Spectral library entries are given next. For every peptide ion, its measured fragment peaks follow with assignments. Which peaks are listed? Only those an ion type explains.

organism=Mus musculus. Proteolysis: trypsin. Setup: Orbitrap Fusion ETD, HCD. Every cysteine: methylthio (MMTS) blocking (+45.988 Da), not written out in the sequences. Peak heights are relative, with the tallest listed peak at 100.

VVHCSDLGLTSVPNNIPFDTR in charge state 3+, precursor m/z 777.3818
-----
#1 [120.081,11] immonium F
#2 [175.119,13] y1+
#3 [212.103,10] int(PN)
#4 [276.167,38] y2+
#5 [326.146,16] int(PNN)
#6 [336.203,8] b3+
#7 [360.155,5] int(PFD)
#8 [439.231,8] int(PNNI)
#9 [485.728,6] b9++
#10 [537.273,7] y9++
#11 [618.288,5] y5-NH3+
#12 [635.317,55] y5+
#13 [687.262,9] b6+
#14 [748.397,6] y6+
#15 [800.346,12] b7+
#16 [857.366,52] b8+
#17 [862.443,9] y7+
#18 [970.451,17] b9+
#19 [976.488,9] y8+
#20 [1053.482,9] b10-H2O+
#21 [1056.516,8] y9-NH3+
#22 [1073.539,100] y9+
#23 [1140.527,11] b11-H2O+
#24 [1229.607,7] a12+
#25 [1239.585,8] b12-H2O+
#26 [1257.599,5] b12+
-----
Confidence in the match: 99%

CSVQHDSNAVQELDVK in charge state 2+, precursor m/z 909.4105
-----
#1 [129.102,57] y1-H2O+
#2 [130.086,28] y1-NH3+
#3 [147.112,65] y1+
#4 [237.036,26] b2+
#5 [246.181,100] y2+
#6 [318.094,54] b3-H2O+
#7 [361.210,33] y3+
#8 [474.292,34] y4+
#9 [486.222,21] int(QELD)
#10 [601.226,46] b5+
#11 [603.339,38] y5+
#12 [677.836,56] y12++
#13 [716.252,41] b6+
#14 [731.398,43] y6+
#15 [732.859,33] y13-H2O++
#16 [830.457,27] y7+
#17 [900.898,29] precursor-NH3++
#18 [917.329,31] b8+
#19 [988.366,68] b9+
#20 [1087.433,73] b10+
#21 [1102.567,58] y10+
#22 [1215.491,36] b11+
#23 [1217.606,68] y11+
#24 [1344.542,38] b12+
#25 [1354.667,75] y12+
#26 [1572.652,45] b14+
-----
Confidence in the match: 99%

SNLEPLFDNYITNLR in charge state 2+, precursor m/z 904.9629
-----
#1 [120.081,22] immonium F
#2 [136.075,18] immonium Y
#3 [175.119,23] y1+
#4 [183.149,20] int(PL-CO)
#5 [187.144,6] int(IT-CO)
#6 [197.128,10] int(IT-H2O)
#7 [202.082,49] b2+
#8 [211.144,19] int(PL)
#9 [215.139,8] int(IT)
#10 [228.135,6] int(NL)
#11 [243.134,11] int(LE)
#12 [315.167,23] b3+
#13 [503.294,11] y4+
#14 [616.381,8] y5+
#15 [683.365,17] y11++
#16 [893.487,25] y7+
#17 [1008.514,24] y8+
#18 [1155.584,31] y9+
#19 [1268.661,8] y10+
#20 [1348.701,7] y11-NH3+
#21 [1365.723,100] y11+
#22 [1494.757,12] y12+
-----
Confidence in the match: 99%